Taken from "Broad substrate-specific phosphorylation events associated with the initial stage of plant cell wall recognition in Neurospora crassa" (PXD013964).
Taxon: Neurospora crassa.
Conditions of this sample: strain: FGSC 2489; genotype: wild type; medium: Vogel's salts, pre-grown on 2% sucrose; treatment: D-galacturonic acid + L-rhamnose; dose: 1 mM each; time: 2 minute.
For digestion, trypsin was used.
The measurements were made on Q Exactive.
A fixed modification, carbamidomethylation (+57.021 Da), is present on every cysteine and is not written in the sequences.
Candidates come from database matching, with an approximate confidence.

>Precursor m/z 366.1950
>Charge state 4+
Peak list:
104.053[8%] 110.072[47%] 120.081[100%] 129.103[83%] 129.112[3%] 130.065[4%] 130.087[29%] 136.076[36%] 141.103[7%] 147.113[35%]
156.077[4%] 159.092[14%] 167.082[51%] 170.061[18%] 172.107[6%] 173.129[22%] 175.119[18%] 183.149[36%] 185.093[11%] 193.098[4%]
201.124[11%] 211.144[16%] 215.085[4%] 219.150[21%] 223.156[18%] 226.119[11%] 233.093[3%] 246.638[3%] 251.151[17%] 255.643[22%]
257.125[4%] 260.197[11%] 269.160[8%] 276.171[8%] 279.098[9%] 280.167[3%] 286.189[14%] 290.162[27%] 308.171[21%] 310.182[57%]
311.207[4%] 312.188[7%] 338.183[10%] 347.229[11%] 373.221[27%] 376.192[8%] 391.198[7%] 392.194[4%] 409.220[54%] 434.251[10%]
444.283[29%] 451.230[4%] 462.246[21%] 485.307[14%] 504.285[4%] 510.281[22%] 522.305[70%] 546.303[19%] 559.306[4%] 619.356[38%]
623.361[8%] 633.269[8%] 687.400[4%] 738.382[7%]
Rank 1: HIGPGVYDIHSPR[Methyl] (confidence 80%)
Precursor neutral mass: 1460.751 Da
Interpreted peaks:
ion	m/z
immonium H	110.072
immonium Y	136.076
y3	373.221
b3-H2O	290.162
y4	510.281
y4++	255.643
b5	462.246
b3	308.171
a2	223.156
b2	251.151
y2	286.189
a5	434.251
int(IHS)	338.183
y2-NH3	269.160
y5	623.361
y6	738.382
y5++	312.188
y1-NH3	172.107
y7++	451.230
y4-H2O++	246.638